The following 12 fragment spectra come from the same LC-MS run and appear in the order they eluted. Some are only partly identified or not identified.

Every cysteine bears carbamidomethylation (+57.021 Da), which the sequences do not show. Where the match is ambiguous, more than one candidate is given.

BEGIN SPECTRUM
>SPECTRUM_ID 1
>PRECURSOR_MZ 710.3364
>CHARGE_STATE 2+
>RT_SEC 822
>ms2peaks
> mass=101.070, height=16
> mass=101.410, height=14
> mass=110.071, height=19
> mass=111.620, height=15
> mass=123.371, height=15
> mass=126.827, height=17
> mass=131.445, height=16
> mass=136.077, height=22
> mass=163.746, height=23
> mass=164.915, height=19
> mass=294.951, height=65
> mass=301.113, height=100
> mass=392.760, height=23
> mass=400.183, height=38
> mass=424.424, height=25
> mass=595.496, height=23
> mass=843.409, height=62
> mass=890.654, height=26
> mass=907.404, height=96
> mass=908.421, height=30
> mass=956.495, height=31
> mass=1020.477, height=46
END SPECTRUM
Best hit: DGQVIGM[+15.9949]GAGQQSR
Certainty: low
Lower-ranked matches: none in contention
Annotation: 101.070 [immonium Q], 301.113 [b_3], 400.183 [b_4], 843.409 [y_9-CH4SO], 907.404 [y_9], 956.495 [y_10-CH4SO], 1020.477 [y_10]

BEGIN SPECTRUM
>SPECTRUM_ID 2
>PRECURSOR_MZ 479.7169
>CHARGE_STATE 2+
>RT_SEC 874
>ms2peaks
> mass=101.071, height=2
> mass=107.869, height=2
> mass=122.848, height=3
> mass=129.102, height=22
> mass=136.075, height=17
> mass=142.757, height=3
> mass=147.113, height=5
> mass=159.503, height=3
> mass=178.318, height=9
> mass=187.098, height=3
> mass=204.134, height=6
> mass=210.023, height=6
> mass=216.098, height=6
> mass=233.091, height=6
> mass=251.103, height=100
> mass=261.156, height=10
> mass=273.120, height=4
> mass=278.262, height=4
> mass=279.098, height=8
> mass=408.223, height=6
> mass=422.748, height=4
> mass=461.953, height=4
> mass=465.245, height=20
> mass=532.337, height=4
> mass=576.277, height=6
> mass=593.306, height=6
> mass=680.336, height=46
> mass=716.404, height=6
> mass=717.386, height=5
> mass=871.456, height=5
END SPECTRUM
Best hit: DYSQGFGGK
Certainty: very high
Lower-ranked matches: none in contention
Annotation: 101.071 [immonium Q], 129.102 [y_1-H2O], 136.075 [immonium Y], 147.113 [y_1], 204.134 [y_2], 216.098 [internal SQ], 251.103 [a_2], 261.156 [y_3], 273.120 [internal SQG], 279.098 [b_2], 408.223 [y_4], 465.245 [y_5], 576.277 [y_6-NH3], 593.306 [y_6], 680.336 [y_7]

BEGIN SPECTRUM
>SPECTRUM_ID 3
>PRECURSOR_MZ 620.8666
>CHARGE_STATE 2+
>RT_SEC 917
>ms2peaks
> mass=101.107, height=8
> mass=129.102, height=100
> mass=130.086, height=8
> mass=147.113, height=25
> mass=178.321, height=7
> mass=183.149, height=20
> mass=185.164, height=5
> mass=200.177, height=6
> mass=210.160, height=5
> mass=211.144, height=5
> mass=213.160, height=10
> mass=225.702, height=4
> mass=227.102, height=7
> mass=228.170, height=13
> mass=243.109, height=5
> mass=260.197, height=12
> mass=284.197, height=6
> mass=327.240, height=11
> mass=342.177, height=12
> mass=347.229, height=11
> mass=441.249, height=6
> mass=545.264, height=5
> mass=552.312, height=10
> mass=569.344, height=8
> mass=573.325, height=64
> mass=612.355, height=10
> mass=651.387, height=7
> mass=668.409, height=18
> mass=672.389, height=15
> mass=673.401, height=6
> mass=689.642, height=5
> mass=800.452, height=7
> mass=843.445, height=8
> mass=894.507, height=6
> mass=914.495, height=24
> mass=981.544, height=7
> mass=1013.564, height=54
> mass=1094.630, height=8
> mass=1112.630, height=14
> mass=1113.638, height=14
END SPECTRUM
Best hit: KVVNQVPESLK
Certainty: very high
Lower-ranked matches: none in contention
Annotation: 101.107 [a_1], 129.102 [y_1-H2O], 130.086 [y_1-NH3], 147.113 [y_1], 200.177 [a_2], 210.160 [b_2-H2O], 211.144 [b_2-NH3], 227.102 [internal PE], 228.170 [b_2], 243.109 [internal NQ], 260.197 [y_2], 327.240 [b_3], 342.177 [internal VNQ], 347.229 [y_3], 441.249 [internal VVNQ], 552.312 [b_5-NH3], 569.344 [b_5], 573.325 [y_5], 612.355 [precursor-NH3²⁺], 651.387 [b_6-NH3], 668.409 [b_6], 672.389 [y_6], 800.452 [y_7], 894.507 [b_8], 914.495 [y_8], 981.544 [b_9], 1013.564 [y_9], 1094.630 [b_10], 1112.630 [y_10], 1113.638 [y_10+i]

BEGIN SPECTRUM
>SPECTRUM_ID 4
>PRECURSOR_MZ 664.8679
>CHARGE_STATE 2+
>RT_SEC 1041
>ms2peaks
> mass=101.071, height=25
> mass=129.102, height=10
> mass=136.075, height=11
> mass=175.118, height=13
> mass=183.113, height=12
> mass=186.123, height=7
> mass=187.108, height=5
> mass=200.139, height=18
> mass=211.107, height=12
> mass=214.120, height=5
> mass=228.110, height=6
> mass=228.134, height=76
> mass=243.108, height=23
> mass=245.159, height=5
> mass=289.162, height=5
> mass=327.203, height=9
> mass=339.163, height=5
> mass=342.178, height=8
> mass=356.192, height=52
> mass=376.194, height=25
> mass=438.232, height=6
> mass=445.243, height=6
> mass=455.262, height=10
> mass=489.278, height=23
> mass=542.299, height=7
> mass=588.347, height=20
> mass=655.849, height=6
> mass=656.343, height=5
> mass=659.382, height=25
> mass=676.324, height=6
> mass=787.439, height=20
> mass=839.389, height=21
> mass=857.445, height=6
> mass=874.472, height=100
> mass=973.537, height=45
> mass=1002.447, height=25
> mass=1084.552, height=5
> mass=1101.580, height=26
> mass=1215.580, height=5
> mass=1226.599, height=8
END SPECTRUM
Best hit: INQVSQAVLSNR
Certainty: very high
Lower-ranked matches: none in contention
Annotation: 101.071 [immonium Q], 175.118 [y_1], 187.108 [internal VS], 200.139 [a_2], 211.107 [b_2-NH3], 228.134 [b_2], 243.108 [internal NQ], 289.162 [y_2], 339.163 [b_3-NH3], 342.178 [internal NQV], 356.192 [b_3], 376.194 [y_3], 438.232 [b_4-NH3], 455.262 [b_4], 489.278 [y_4], 542.299 [b_5], 588.347 [y_5], 659.382 [y_6], 787.439 [y_7], 857.445 [y_8-NH3], 874.472 [y_8], 973.537 [y_9]
Likely co-fragmented peptide: INVYYNEATGGK (2+, m/z 664.83): 327.203 [b_3], 676.324 [y_7], 839.389 [y_8], 1002.447 [y_9]

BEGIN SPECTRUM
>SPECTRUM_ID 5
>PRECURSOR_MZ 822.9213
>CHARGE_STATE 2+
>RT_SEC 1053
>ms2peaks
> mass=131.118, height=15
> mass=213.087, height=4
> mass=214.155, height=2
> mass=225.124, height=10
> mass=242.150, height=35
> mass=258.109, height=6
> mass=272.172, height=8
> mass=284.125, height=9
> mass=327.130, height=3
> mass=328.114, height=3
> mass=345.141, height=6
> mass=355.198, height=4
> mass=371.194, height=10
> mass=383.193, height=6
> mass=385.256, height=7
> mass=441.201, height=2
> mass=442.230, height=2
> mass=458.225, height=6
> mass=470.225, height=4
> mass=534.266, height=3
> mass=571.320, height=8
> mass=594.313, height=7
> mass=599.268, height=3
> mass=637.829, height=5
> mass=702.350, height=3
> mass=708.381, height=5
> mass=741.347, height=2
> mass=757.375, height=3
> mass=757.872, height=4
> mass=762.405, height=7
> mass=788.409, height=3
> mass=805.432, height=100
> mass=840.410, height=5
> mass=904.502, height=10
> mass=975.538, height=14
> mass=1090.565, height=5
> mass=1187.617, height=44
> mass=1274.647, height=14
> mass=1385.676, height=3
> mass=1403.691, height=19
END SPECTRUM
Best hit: LQESPDAVPHGELPR
Certainty: very high
Lower-ranked matches: none in contention
Annotation: 213.087 [internal PD], 214.155 [a_2], 225.124 [b_2-NH3], 242.150 [b_2], 258.109 [internal QE], 272.172 [y_2], 284.125 [internal PDA], 327.130 [internal QES-H2O], 345.141 [internal QES], 371.194 [b_3], 383.193 [internal PDAV], 385.256 [y_3], 441.201 [b_4-NH3], 458.225 [b_4], 534.266 [internal PHGEL], 571.320 [y_5], 594.313 [y_11²⁺], 637.829 [y_12²⁺], 702.350 [y_13²⁺], 708.381 [y_6], 741.347 [b_7], 757.375 [y_14-H2O²⁺], 757.872 [y_14-NH3²⁺], 788.409 [y_7-NH3], 805.432 [y_7], 840.410 [b_8], 904.502 [y_8], 975.538 [y_9], 1090.565 [y_10], 1187.617 [y_11], 1274.647 [y_12], 1385.676 [y_13-H2O], 1403.691 [y_13]

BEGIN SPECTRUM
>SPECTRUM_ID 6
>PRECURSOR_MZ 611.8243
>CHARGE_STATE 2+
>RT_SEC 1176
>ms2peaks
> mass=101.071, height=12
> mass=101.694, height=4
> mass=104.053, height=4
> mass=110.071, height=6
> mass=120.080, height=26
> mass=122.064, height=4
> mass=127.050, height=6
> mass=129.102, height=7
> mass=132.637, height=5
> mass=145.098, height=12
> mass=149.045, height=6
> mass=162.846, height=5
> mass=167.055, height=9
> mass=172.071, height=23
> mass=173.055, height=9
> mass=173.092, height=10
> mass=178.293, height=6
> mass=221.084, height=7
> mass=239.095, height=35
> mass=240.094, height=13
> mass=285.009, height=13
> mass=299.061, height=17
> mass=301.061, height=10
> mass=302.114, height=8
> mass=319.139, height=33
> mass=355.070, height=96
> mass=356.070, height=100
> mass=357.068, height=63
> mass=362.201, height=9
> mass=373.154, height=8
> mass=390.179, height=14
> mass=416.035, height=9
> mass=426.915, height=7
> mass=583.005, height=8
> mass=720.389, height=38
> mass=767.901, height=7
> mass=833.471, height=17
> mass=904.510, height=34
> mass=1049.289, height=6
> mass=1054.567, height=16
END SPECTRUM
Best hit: NGFALGSTIQSK
Certainty: high
Lower-ranked matches: none in contention
Annotation: 101.071 [immonium Q], 120.080 [immonium F], 129.102 [y_1-H2O], 172.071 [b_2], 302.114 [b_3-NH3], 319.139 [b_3], 362.201 [y_3], 373.154 [b_4-NH3], 390.179 [b_4], 720.389 [y_7], 833.471 [y_8], 904.510 [y_9]

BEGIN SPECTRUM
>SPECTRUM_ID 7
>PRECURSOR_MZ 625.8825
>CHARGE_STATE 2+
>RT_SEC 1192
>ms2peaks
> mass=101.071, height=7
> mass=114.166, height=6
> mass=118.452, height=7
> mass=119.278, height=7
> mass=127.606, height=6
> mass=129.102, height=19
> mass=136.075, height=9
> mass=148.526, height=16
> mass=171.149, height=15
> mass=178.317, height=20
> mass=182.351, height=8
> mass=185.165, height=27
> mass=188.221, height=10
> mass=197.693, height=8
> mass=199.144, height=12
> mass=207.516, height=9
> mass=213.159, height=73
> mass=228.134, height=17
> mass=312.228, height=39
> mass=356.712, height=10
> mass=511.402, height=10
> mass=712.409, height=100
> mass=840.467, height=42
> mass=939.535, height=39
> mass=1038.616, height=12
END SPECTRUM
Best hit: VLVVQPAQQLR
Certainty: high
Lower-ranked matches: none in contention
Annotation: 101.071 [immonium Q], 171.149 [internal VV-CO], 185.165 [a_2], 199.144 [internal VV], 213.159 [b_2], 228.134 [internal VQ], 312.228 [b_3], 356.712 [y_6²⁺], 712.409 [y_6], 840.467 [y_7], 939.535 [y_8]

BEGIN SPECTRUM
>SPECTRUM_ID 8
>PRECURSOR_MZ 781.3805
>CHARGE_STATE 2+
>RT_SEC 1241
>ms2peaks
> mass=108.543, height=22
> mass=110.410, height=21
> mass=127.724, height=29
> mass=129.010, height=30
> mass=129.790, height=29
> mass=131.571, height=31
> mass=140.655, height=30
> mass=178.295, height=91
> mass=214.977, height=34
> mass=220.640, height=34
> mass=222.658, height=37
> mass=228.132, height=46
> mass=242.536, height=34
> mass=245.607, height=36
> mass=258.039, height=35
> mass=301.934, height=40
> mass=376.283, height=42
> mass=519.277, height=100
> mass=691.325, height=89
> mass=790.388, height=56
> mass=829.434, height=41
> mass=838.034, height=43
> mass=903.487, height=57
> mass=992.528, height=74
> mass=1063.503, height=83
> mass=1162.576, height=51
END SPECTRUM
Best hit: GDINVCIVGDPSTSK
Certainty: high
Lower-ranked matches: none in contention
Annotation: 519.277 [y_5], 691.325 [y_7], 790.388 [y_8], 903.487 [y_9], 1063.503 [y_10], 1162.576 [y_11]

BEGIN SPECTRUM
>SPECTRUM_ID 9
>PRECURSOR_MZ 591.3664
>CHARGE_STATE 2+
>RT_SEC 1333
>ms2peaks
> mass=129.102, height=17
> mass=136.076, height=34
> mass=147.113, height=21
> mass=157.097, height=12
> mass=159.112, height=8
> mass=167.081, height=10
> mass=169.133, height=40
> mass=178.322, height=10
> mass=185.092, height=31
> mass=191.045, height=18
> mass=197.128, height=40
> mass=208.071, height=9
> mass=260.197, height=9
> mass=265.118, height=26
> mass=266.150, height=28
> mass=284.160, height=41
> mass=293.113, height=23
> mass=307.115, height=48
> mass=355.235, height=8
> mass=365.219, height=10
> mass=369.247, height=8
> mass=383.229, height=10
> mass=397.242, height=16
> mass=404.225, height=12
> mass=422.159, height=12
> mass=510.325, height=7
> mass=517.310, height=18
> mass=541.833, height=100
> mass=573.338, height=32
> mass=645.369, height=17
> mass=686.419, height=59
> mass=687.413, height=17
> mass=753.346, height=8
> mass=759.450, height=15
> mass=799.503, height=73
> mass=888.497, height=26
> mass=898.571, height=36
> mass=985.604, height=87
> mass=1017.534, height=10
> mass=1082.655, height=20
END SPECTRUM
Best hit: VPSVILNQALK
Certainty: very high
Lower-ranked matches: none in contention
Annotation: 129.102 [y_1-H2O], 147.113 [y_1], 157.097 [internal PS-CO], 167.081 [internal PS-H2O], 169.133 [a_2], 185.092 [internal PS], 197.128 [b_2], 260.197 [y_2], 266.150 [b_3-H2O], 284.160 [b_3], 355.235 [a_4], 365.219 [b_4-H2O], 383.229 [b_4], 397.242 [internal PSVI], 510.325 [internal PSVIL], 541.833 [y_10²⁺], 573.338 [y_5], 686.419 [y_6], 799.503 [y_7], 898.571 [y_8], 985.604 [y_9], 1082.655 [y_10]
Likely co-fragmented peptide: YEELQITAGR (2+, m/z 590.30): 293.113 [b_2], 404.225 [y_4], 422.159 [b_3], 517.310 [y_5], 645.369 [y_6]

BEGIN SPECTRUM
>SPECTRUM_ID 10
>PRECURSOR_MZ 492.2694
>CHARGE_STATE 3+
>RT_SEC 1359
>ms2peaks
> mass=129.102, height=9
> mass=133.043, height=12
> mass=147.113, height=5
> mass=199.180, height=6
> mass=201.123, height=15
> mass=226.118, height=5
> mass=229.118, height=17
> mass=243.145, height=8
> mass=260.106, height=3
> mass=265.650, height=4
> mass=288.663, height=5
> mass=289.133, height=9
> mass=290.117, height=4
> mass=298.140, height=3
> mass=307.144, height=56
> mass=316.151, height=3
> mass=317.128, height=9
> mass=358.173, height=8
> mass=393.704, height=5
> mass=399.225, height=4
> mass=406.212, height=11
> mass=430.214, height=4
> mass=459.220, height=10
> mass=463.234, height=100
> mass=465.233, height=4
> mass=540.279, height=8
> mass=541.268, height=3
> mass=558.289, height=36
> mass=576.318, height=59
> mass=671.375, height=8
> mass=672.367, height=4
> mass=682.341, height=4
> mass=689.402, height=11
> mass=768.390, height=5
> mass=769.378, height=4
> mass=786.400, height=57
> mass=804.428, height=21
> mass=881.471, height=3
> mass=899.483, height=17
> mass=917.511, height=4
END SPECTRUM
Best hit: NKDTVLDIIGVCK
Certainty: very high
Lower-ranked matches: none in contention
Annotation: 129.102 [y_1-H2O], 133.043 [immonium C(cam)], 147.113 [y_1], 201.123 [internal TV], 226.118 [b_2-NH3], 229.118 [internal LD], 243.145 [b_2], 260.106 [internal VC], 288.663 [y_5²⁺], 289.133 [y_2-H2O], 290.117 [y_2-NH3], 298.140 [internal DTV-H2O], 307.144 [y_2], 316.151 [internal DTV], 317.128 [internal GVC], 358.173 [b_3], 393.704 [b_7²⁺], 399.225 [internal DIIG], 406.212 [y_3], 430.214 [internal IGVC], 459.220 [b_4], 463.234 [y_4], 540.279 [b_5-H2O], 541.268 [b_5-NH3], 558.289 [b_5], 576.318 [y_5], 671.375 [b_6], 689.402 [y_6], 768.390 [b_7-H2O], 769.378 [b_7-NH3], 786.400 [b_7], 804.428 [y_7], 881.471 [b_8-H2O], 899.483 [b_8], 917.511 [y_8]

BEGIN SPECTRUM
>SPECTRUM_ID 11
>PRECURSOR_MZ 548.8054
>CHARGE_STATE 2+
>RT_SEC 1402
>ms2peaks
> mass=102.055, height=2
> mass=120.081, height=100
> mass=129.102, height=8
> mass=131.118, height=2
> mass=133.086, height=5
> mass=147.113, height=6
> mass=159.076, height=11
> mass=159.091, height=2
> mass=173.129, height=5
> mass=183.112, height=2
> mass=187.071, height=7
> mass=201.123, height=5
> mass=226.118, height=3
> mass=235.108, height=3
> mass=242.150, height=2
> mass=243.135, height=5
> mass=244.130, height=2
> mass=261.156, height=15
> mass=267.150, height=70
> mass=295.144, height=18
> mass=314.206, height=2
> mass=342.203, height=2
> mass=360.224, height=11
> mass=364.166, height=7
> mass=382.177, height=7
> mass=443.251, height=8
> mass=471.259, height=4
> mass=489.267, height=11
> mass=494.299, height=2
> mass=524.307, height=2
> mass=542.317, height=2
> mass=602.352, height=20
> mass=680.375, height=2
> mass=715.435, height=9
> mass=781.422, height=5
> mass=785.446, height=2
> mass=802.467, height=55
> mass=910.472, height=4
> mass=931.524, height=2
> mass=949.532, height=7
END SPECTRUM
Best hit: FFSIIEVNK
Certainty: low
Lower-ranked matches: FFSLIEVNK (low)
The sequence fits with Ile and with Leu.
Annotation, taking the likeliest candidate: 102.055 [immonium E], 120.081 [immonium F], 129.102 [y_1-H2O], 147.113 [y_1], 173.129 [internal SI-CO], 183.112 [internal SI-H2O], 201.123 [internal SI], 235.108 [internal FS], 243.135 [internal IE], 244.130 [y_2-NH3], 261.156 [y_2], 267.150 [a_2], 295.144 [b_2], 314.206 [internal SII], 342.203 [internal IEV], 360.224 [y_3], 364.166 [b_3-H2O], 382.177 [b_3], 443.251 [internal SIIE], 471.259 [y_4-H2O], 489.267 [y_4], 602.352 [y_5], 715.435 [y_6], 785.446 [y_7-NH3], 802.467 [y_7], 931.524 [y_8-H2O], 949.532 [y_8]

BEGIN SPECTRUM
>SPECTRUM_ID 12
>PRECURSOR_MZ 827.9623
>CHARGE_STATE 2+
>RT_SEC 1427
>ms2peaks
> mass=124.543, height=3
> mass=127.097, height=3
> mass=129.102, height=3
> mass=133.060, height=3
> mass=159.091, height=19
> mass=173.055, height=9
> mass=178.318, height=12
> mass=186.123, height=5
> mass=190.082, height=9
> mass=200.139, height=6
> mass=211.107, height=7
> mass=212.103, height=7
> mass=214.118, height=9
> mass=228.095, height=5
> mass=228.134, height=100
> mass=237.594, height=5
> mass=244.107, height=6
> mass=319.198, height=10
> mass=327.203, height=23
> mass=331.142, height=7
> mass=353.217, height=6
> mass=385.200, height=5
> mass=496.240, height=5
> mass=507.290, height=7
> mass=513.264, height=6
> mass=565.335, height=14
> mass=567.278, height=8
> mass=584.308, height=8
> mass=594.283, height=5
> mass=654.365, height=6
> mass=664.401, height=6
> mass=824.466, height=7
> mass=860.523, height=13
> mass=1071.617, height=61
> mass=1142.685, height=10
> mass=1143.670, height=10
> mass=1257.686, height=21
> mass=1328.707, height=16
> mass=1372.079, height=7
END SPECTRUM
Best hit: LNVADAPNPVVFVATK
Certainty: very high
Lower-ranked matches: none in contention
Annotation: 129.102 [y_1-H2O], 186.123 [internal NV-CO], 200.139 [a_2], 211.107 [b_2-NH3], 212.103 [internal PN], 214.118 [internal NV], 228.134 [b_2], 319.198 [y_3], 327.203 [b_3], 496.240 [b_5-NH3], 507.290 [internal PNPVV], 513.264 [b_5], 565.335 [y_5], 567.278 [b_6-NH3], 584.308 [b_6], 654.365 [internal PNPVVF], 664.401 [y_6], 860.523 [y_8], 1071.617 [y_10], 1257.686 [y_12], 1328.707 [y_13]

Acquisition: In terms of species, the sample is from Xenopus laevis. The protease here was trypsin. Spectra from Orbitrap Fusion Lumos.